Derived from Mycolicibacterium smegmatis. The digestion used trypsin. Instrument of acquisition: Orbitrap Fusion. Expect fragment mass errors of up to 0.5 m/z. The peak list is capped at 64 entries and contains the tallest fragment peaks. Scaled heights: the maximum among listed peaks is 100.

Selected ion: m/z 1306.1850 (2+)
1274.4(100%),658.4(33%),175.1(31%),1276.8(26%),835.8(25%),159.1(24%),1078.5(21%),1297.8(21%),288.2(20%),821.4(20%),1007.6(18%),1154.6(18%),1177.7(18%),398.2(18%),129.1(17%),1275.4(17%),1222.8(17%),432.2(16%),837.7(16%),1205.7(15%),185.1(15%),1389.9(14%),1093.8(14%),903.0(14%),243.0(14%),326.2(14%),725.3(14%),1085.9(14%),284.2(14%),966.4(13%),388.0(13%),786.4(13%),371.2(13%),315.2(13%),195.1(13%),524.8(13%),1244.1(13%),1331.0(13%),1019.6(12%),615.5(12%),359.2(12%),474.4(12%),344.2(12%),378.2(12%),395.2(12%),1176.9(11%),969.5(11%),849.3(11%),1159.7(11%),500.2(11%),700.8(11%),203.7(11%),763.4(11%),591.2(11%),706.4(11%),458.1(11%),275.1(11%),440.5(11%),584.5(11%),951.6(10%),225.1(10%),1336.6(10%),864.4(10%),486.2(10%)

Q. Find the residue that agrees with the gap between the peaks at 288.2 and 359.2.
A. Gap of 71.0 observed, consistent with residue mass 71.0 for alanine (A).

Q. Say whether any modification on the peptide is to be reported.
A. None to report.

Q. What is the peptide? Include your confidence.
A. TWATNGGIANVHIVVASVYPELGSR
Reliability: 99%

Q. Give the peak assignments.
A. immonium W 159.1; y1 175.1; b2 288.2; b3 359.2; y4 or a4 432.2; y6 658.4; y7 821.4; b10-NH3 969.5; y9 1007.6; y20++ 1019.6; y10 1078.5; y11-H2O 1159.7; y11 1177.7; b12-NH3 1205.7; y12 1276.8; y13 1389.9